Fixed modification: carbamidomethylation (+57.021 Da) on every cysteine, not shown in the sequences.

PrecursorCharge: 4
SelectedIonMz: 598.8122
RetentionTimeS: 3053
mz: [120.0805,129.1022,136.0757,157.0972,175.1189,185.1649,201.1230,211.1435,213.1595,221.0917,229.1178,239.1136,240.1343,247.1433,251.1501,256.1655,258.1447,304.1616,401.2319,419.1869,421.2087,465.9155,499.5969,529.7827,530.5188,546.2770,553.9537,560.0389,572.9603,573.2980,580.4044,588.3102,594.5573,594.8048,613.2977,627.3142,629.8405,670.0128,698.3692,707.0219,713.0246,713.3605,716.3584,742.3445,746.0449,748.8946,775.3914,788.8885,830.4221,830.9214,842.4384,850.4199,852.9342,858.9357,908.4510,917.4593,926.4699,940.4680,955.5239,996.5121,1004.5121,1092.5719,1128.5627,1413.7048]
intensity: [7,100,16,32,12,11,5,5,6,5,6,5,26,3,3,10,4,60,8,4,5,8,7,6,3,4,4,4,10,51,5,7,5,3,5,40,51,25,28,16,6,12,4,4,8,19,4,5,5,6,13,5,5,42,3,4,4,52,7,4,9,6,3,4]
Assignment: [Carbamyl]-IVEKYGYTHLSAGELLRDER, probability 99%
Modified residues: carbamylation on the N-terminus | Molecular formula: C105H166N30O34 | Precursor mass error: +0.6 ppm | Source protein: UMP-CMP kinase (CMPK1, P30085) | Species: Homo sapiens | Observed mass: 2391.220 Da
Ion assignments: 175.12 y1 +R; 304.16 y2 +E; 419.19 y3 +D; 401.23 y6++ +LLR; 529.78 y9++ +AGE; 573.30 y10++ +S; 629.84 y11++ +L; 698.37 y12++ +H; 465.92 y12+++; 748.89 y13++ +T; 499.60 y13+++; 830.42 y14++ +Y; 553.95 y14+++; 858.94 y15++ +G; 572.96 y15+++; 940.47 y16++ +Y; 627.31 y16+++; 1004.51 y17++ +K; 670.01 y17+++; 713.02 y18+++ +E; 746.04 y19+++ +V; 157.10 b1 +[Carbamyl]-I; 256.17 b2 +V; 852.93 b15++; 1128.56 y10-NH3; 850.42 y15-NH3++; 716.36 b6-NH3; 129.10 a1; 594.56 precursor-NH3++++; 201.12 LS internal; 221.09 YG internal; 229.12 VE internal; 239.11 TH internal; 240.13 EK-H2O internal; 251.15 HL internal; 258.14 EK internal; 421.21 EKY internal; 136.08 immonium Y; 594.80 precursor-NH3++++ 13C; 713.36 y18+++ 13C; 830.92 y14++ 13C

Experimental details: The biological source of the sample is Homo sapiens. Sample details: clinical group: histologically normal; time: adult; material: natural killer cells; extract: basic reversed-phase peptide fractionation; method: basic reversed-phase fractionation, LTQ Orbitrap Elite; fraction: 02. Protease used: trypsin. Ions fragmented via HCD.